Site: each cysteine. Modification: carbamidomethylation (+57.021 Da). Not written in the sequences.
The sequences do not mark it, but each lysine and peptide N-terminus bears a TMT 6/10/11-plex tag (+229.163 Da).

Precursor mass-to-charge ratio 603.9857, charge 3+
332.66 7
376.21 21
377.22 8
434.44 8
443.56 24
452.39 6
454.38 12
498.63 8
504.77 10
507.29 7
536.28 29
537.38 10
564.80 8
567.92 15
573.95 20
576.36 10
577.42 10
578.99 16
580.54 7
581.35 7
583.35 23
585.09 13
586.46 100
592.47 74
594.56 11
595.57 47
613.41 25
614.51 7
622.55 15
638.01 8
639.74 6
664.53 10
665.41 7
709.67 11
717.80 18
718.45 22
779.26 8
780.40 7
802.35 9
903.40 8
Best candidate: unidentified
Neutral mass: 1808.935 Da

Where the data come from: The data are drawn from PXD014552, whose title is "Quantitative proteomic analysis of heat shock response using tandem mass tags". Biological source: Saccharomyces cerevisiae. Sample details: run type: fraction series; method: TMT 2-plex, multinotch SPS-MS3, Orbitrap Fusion; fraction: super-fraction 9. Fragments were measured at unit resolution, so match them within 0.5 m/z.